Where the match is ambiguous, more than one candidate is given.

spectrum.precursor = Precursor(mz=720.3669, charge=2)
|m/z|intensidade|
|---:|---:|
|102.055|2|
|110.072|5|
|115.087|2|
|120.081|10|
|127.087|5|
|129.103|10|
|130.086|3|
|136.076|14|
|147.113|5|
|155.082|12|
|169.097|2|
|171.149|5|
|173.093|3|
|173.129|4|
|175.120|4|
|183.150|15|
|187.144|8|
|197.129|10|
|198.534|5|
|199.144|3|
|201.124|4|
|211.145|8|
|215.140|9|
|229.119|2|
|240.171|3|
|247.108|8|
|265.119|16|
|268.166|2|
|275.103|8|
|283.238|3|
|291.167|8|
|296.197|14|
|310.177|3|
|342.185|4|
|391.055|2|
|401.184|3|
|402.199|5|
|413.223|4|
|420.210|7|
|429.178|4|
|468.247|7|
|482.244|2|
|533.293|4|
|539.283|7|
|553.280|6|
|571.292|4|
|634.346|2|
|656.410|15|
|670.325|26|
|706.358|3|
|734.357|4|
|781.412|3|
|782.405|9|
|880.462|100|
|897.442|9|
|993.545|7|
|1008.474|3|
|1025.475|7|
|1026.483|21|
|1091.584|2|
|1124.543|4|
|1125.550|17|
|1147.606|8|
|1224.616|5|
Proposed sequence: EYGPLPIMASAYK, probability 99%
Formula: C67H102N14O19S
Theoretical neutral mass: 1438.7166 Da
Bonds covered: 7 of 12
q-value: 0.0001
Fragment annotation:
- y1, 147.113
- y2, 310.177
- y4, 468.247
- y5, 539.283
- y6, 670.325
- y8, 880.462
- y9, 993.545
- y1-18, 129.103
- y1-17, 130.086
- b2-18, 275.103
- b4-18, 429.178
- a1, 102.055
- a2, 265.119
- internal GP-28, 127.087
- internal GP, 155.082
- internal PL-28, 183.150
- internal PL, 211.145
- internal GPL, 268.166
- internal PIM, 342.185
- internal PIMA, 413.223
- internal PIMASA, 571.292
- immonium Y, 136.076
Likely also present: LTVVEDFTIESGK, 2+, precursor 719.38. Ions: b2 215.140, y3 291.167, y4 420.210, y5 533.293, y6 634.346, y7 781.412, y9 1025.475, y10 1124.543

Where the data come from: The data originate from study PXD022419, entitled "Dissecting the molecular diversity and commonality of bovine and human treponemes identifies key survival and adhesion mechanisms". Experimental condition: organism: Treponema phagedenis; material: cell pellet. For digestion, trypsin was used. Instrument of acquisition: Q Exactive.